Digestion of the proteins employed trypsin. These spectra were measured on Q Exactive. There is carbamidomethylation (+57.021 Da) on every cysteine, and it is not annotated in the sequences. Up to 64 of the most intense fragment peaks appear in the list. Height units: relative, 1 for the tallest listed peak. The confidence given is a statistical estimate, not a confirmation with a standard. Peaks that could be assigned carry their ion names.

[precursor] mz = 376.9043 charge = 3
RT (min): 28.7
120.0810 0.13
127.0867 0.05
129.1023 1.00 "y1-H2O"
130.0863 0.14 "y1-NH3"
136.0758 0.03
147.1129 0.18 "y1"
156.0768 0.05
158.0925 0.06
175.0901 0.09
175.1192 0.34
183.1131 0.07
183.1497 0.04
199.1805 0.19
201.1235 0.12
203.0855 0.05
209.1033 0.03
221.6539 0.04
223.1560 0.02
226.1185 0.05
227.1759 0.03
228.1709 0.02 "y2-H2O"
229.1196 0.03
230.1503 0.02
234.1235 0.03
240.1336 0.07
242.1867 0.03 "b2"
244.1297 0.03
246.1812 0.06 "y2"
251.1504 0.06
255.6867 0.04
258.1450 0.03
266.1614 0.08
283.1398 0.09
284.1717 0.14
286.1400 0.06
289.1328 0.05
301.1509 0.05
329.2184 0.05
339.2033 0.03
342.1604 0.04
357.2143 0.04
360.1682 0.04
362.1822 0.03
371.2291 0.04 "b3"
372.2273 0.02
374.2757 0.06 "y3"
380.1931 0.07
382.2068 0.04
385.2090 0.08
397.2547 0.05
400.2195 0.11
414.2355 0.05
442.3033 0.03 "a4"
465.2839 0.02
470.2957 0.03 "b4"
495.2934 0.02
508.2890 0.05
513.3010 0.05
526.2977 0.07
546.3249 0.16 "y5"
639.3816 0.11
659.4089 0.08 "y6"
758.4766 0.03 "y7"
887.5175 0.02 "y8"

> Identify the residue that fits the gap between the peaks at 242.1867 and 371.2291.
A gap of 129.0424 fits glutamate (E), residue mass 129.0426.

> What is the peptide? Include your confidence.
1. IKEVLGDKVK (secure)

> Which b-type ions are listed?
b2, b3 and b4.

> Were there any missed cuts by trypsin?
Missed cleavage count: 2; located after K2 and K8.

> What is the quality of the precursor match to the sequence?
The theoretical m/z is 376.9044, which gives an error of -0.3 ppm.

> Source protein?
Chaperone protein HtpG (htpG, P61188), residues 528 to 537.